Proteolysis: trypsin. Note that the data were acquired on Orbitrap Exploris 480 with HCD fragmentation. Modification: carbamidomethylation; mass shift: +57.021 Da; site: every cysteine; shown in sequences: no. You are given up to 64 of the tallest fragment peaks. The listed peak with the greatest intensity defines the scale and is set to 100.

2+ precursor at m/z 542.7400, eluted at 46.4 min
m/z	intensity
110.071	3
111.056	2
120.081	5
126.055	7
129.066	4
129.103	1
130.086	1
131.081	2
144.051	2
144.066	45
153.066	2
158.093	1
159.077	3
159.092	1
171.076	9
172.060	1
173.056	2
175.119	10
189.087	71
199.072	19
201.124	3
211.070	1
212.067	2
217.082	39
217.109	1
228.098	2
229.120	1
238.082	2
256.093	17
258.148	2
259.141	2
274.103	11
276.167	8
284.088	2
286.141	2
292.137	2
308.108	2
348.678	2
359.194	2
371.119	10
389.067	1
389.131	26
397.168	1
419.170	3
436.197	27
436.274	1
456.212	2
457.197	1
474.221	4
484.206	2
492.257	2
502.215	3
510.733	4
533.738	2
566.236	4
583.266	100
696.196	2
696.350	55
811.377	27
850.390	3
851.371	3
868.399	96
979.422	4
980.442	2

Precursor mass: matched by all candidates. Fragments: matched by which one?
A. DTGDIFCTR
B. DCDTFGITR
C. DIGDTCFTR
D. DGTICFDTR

DTGDIFCTR, labeled A.

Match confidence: 0.99
Peak annotations: 175.119: y1 +R; 276.167: y2 +T; 436.197: y3 +C; 583.266: y4 +F; 292.137: y4++; 696.350: y5 +I; 348.678: y5++; 811.377: y6 +D; 868.399: y7 +G; 217.082: b2 +DT; 274.103: b3 +G; 389.131: b4 +D; 502.215: b5 +I; 158.093: y1-NH3; 259.141: y2-NH3; 419.170: y3-NH3; 566.236: y4-NH3; 850.390: y7-H2O; 851.371: y7-NH3; 199.072: b2-H2O; 256.093: b3-H2O; 371.119: b4-H2O; 484.206: b5-H2O; 189.087: a2; 474.221: a5; 533.738: precursor-H2O++; 131.081: int(TG-CO); 159.077: int(TG); 173.056: int(GD); 201.124: int(DI-CO); 229.120: int(DI); 286.141: int(GDI); 308.108: int(FC); 120.081: immonium F